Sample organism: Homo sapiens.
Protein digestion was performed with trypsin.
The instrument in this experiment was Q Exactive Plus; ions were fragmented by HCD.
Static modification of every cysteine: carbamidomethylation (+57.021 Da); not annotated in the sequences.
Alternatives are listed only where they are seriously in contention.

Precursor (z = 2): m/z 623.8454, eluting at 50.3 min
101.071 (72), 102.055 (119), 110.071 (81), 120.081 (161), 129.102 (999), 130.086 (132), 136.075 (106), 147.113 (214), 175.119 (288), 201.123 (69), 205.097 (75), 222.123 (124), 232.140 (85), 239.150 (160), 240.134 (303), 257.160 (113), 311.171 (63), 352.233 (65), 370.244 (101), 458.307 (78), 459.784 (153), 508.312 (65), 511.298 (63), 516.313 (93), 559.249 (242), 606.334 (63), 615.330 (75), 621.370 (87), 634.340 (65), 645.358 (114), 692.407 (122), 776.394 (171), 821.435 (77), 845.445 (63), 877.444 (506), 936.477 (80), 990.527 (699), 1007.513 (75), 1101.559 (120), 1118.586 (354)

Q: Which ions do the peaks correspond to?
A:
101.07 → immonium Q
102.06 → immonium E
175.12 → y1
239.15 → b2-H2O
240.13 → b2-NH3
257.16 → b2
352.23 → b3-H2O
370.24 → b3
516.31 → y4
615.33 → precursor-NH3(2+)
645.36 → y5
776.39 → y6
877.44 → y7
990.53 → y8
1101.56 → y9-NH3
1118.59 → y9

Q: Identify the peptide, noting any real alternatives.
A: KQITMEELVR
How sure: almost certain
Not ruled out: nothing close

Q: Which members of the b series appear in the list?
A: b2 and b3.

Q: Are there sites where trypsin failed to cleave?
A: 1 missed: after K1.

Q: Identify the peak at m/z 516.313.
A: The annotation at m/z 516.313 is y4, which stands for the last 4 residues (ELVR), charge 1+.